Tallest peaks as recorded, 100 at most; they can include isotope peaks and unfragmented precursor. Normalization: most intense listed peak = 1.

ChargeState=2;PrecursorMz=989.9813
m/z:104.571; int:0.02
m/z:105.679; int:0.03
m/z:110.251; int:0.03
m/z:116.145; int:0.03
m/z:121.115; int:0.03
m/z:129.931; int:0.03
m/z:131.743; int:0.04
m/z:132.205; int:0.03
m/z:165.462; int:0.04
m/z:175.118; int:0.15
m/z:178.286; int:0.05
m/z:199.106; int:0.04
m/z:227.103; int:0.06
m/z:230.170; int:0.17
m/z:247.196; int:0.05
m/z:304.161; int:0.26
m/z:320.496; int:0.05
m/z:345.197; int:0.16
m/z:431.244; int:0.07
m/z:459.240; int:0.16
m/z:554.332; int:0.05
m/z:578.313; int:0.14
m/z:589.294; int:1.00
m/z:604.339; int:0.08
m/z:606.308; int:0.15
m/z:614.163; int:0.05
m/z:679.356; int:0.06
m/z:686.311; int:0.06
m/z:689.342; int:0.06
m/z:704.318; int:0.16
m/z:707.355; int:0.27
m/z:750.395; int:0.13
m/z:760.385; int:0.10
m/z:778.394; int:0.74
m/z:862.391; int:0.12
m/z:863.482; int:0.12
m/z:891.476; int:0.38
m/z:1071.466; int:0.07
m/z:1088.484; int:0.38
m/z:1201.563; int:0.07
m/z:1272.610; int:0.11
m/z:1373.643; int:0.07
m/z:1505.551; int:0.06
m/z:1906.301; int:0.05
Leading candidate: [TMT6plex]-DNFTAIPEGTN[Deamidated]GVEER (0.99)
Elemental formula: C81[13C]4H132N21[15N]O32
Precursor error: -0.1 ppm
Intensity explained: 88%
Source protein: Dihydropyrimidinase like 3 (DPYSL3, A0A8I3PFJ6)
Position in protein: 471-486
Protein's organism: Canis lupus
Peak labels: y1 = 175.12, y2 = 304.16, y5 = 589.29, y6 = 704.32, y8 = 862.39, y10 = 1088.48, y11 = 1201.56, y12 = 1272.61, y13 = 1373.64, b1 = 345.20, b2 = 459.24, b3 = 606.31, b4 = 707.36, b5 = 778.39, b6 = 891.48, y6-H2O = 686.31, y10-NH3 = 1071.47, b4-H2O = 689.34, b5-H2O = 760.39, a2 = 431.24, a3 = 578.31, a4 = 679.36, a5 = 750.40, a6 = 863.48, int(PE-CO) = 199.11, int(PE) = 227.10, whole tag = 230.17

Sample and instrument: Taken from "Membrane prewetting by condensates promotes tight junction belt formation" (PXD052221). Species sampled: Canis lupus familiaris. Experimental condition: strain: MDCK-II. Cleavage enzyme: trypsin. Which instrument? Orbitrap Fusion Lumos.